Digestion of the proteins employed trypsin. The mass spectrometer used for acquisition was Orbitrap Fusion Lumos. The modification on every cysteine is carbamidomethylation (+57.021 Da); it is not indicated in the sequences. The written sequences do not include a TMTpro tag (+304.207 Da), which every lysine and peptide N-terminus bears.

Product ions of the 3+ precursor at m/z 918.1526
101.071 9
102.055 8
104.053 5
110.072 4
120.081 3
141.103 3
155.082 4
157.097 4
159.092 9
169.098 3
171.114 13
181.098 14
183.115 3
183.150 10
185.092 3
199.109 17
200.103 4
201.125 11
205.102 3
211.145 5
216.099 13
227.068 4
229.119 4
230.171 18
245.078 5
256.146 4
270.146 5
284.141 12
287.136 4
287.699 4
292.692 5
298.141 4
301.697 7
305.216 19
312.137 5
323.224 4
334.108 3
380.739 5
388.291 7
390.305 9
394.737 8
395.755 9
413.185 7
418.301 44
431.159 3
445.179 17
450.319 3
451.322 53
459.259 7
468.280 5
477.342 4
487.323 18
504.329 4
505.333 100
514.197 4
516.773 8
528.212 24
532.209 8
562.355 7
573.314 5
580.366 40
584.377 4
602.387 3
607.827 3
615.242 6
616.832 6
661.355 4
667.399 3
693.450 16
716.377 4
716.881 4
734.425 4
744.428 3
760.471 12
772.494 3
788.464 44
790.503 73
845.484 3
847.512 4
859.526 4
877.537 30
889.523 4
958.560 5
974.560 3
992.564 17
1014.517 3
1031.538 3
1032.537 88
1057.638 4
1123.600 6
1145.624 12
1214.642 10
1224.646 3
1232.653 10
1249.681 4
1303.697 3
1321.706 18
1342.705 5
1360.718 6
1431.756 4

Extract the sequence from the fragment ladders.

Precursor m/z 918.1526, charge 3+, neutral mass 2751.436 Da.

y series read C-terminus first; origin at water plus a proton (19.018):
y1 451.322: +432.304 = K(+304.21)
y2 580.366: +129.044 = E
y3 693.450: +113.084 = L/I
y4 790.503: +97.053 = P
y5 877.537: +87.034 = S
y6 992.564: +115.027 = D
y7 1123.600: +131.036 = M
y8 1224.646: +101.046 = T
y9 1321.706: +97.060 = P
Whole peptide (MH+) minus the last y ion: 1430.74 = a stretch of undetermined residues

b series | from N-terminus | start H+ (1.007):
b1 418.301: +417.294 = L/I with the terminal +304.21
b2 505.333: +87.032 = S
b3 602.387: +97.054 = P
b4 788.464: +186.077 = W
b6 1032.537: +244.073 = a gap that fits D + E, or M(+15.99) + P (order open)
b7 1145.624: +113.087 = L/I
b8 1232.653: +87.029 = S
b9 1360.718: +128.065 = Q
b10 1431.756: +71.038 = A

Putting the steps together: LSPW[244.073]LSQAPTMDSPLEK. This is not a full sequence. Mass does not tell L from I, so L stands for either.

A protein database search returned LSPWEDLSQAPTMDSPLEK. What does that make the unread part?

The gap of 244.073 is ED, calculated 244.070.
The whole peptide comes to 2751.429 Da, against 2751.436 measured.

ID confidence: high
Peak annotations:
  451.32 y_1+ +K
  580.37 y_2+ +E
  693.45 y_3+ +L
  790.50 y_4+ +P
  395.76 y_4++
  877.54 y_5+ +S
  992.56 y_6+ +D
  1123.60 y_7+ +M
  1224.65 y_8+ +T
  1321.71 y_9+ +P
  661.36 y_9++
  418.30 b_1+ +L
  505.33 b_2+ +S
  602.39 b_3+ +P
  788.46 b_4+ +W
  1032.54 b_6+ +ED
  1145.62 b_7+ +L
  1232.65 b_8+ +S
  1360.72 b_9+ +Q
  1431.76 b_10+ +A
  562.36 y_2-H2O+
  772.49 y_4-H2O+
  859.53 y_5-H2O+
  974.56 y_6-H2O+
  1303.70 y_9-H2O+
  487.32 b_2-H2O+
  584.38 b_3-H2O+
  1214.64 b_8-H2O+
  1342.71 b_9-H2O+
  390.31 a_1+
  477.34 a_2+
  760.47 a_4+
  141.10 internal AP-CO
  157.10 internal SP-CO
  169.10 internal AP
  171.11 internal PT-CO
  181.10 internal PT-H2O
  183.12 internal LS-H2O
  183.15 internal PL-CO
  185.09 internal SP
  199.11 internal PT
  200.10 internal QA
  201.13 internal LS
  211.15 internal PL
  216.10 internal SQ
  227.07 internal ED-H2O
  229.12 internal DL
  245.08 internal ED
  256.15 internal PW-CO
  270.15 internal APT
  284.14 internal PW
  287.14 internal SQA
  334.11 internal MDS
  413.19 internal PWE
  431.16 internal WED
  445.18 internal PTMD
  528.21 internal PWED
  532.21 internal PTMDS
  101.07 immonium Q
  102.06 immonium E
  104.05 immonium M
  159.09 immonium W
  305.22 cleaved tag